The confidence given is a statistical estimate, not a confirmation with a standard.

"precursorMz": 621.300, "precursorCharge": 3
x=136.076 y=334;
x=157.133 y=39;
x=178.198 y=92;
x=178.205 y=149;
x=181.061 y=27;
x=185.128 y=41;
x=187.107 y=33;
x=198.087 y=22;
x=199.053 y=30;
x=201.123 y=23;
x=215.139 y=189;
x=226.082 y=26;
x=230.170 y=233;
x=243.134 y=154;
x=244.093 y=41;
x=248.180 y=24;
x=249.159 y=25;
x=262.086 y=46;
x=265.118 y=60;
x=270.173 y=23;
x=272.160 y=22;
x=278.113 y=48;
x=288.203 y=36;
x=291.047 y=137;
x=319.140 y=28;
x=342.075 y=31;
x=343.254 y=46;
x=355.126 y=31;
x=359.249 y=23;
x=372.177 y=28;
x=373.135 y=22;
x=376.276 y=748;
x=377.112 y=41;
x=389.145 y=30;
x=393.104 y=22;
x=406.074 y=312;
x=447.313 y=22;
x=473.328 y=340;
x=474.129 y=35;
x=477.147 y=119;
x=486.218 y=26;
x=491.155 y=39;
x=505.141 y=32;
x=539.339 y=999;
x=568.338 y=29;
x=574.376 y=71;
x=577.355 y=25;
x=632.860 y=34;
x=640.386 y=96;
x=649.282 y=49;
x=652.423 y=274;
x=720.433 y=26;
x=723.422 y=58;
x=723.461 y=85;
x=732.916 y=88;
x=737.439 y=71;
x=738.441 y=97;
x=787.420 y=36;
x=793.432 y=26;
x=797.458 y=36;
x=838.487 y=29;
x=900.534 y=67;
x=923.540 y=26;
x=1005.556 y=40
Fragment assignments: 376.28 y1 +K(tmt); 539.34 y2 +Y; 270.17 y2++; 652.42 y3 +L; 723.46 y4 +A; 838.49 y5 +D; 243.13 b2 +LE; 372.18 b3 +E; 486.22 b4 +N; 649.28 b5 +Y; 359.25 y1-NH3; 215.14 a2; 157.13 internal AL-CO; 185.13 internal AL; 226.08 internal EN-H2O; 244.09 internal EN; 262.09 internal NM(ox); 278.11 internal NY; 355.13 internal EEN-H2O; 373.14 internal EEN; 377.11 internal M(ox)ND; 491.16 internal NM(ox)ND; 136.08 immonium Y; 230.17 cleaved tag
Interpretation: LEENYNM(ox)NDALYK(tmt), 99%
Monoisotopic mass: 1860.8767 Da | Share of listed intensity explained: 59% | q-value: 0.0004 | Measured neutral mass: 1860.878 Da

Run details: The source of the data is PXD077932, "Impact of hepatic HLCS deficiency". The sample was taken from Mus musculus. Recorded for this sample: run type: fraction series; material: liver; genotype: Hlcs floxed; time: 24 h fasted; tmt mix: eGFP-injected control and iCre-injected Hlcs liver knockout; fraction: 7. The peptides result from digestion with trypsin. The instrument in this experiment was Orbitrap Fusion Lumos; ions were fragmented by HCD.